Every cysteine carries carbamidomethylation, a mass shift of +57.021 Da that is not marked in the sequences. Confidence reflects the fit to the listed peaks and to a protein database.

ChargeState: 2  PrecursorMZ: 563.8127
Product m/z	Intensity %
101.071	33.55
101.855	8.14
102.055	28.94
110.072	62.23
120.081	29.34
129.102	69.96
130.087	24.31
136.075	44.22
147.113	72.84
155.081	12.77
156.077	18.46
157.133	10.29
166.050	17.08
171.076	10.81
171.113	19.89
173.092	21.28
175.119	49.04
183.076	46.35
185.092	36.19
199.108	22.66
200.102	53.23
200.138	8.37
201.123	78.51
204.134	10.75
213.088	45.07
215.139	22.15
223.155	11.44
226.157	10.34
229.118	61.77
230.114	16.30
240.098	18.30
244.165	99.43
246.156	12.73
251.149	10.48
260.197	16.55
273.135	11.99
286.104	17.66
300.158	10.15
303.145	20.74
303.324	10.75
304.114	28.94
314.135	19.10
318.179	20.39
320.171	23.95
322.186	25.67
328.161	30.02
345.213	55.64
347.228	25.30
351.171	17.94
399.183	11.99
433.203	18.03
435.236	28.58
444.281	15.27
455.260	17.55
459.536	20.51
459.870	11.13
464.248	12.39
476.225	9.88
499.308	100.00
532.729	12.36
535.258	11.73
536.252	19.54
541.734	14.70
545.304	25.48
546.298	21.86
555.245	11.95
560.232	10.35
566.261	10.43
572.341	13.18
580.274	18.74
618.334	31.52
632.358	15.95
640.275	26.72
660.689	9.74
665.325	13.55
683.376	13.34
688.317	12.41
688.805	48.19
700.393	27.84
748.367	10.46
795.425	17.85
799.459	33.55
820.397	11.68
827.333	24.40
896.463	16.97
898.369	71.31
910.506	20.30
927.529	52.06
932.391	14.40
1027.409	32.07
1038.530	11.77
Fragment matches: 101.071 immonium Q, 129.102 y1-H2O, 130.087 y1-NH3, 147.113 y1, 183.076 b2-NH3, 200.102 b2, 244.165 y2, 328.161 b3, 444.281 y4, 455.260 y8-H2O²⁺, 572.341 y5, 683.376 y6-NH3, 700.393 y6, 799.459 y7, 910.506 y8-NH3, 927.529 y8
Interpretation: AQQVQQSLPK
Reliability: 99%
Alternatives: n/a
PTMs: none
Calculated mass: 1125.6142 Da
Mass error: -3.0 ppm
Bonds covered: 7 of 9
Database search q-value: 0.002
Neutral mass: 1125.611 Da
Termini: one end was not made by the enzyme
Residues the ladder does not order: A1-Q2, S7-L8

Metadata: Enzyme used for proteolysis: trypsin. Fragment ions were generated by HCD.